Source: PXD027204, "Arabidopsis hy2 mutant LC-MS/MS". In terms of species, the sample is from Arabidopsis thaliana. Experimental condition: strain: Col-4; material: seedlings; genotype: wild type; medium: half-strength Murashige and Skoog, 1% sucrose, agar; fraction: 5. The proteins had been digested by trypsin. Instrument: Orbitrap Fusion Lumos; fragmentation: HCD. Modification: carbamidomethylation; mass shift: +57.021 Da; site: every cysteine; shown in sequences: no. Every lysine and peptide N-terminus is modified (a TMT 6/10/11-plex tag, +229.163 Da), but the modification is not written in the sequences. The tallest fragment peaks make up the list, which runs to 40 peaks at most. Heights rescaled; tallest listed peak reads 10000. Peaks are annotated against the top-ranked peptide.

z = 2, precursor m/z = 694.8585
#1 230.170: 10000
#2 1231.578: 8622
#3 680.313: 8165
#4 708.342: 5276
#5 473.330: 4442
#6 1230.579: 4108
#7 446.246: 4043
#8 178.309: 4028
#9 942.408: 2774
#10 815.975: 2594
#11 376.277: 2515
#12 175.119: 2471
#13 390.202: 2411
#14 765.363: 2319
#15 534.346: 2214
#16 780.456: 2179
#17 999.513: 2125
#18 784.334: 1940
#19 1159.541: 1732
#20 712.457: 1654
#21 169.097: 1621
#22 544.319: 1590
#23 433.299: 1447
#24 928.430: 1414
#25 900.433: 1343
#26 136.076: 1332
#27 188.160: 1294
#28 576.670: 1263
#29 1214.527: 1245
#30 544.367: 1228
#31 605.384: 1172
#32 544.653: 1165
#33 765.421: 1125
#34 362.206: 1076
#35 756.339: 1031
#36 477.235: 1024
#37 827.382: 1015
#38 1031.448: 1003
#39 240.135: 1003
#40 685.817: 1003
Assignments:
intact tag	230.170
a1	362.206
y1	376.277
b1	390.202
y2	433.299
b2	477.235
y3	534.346
y4	605.384
a4	756.339
y5	765.421
b4	784.334
y7	999.513
Best candidate: CSFCATGK 0.99
Modifications: only the fixed ones
Elemental formula: C53[13C]8H99N13[15N]2O17S2
Error: +2.2 ppm
Intensity explained: 28%
Bond coverage: 7 of 7
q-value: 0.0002
Taxon: Arabidopsis thaliana
Order taken from the database: none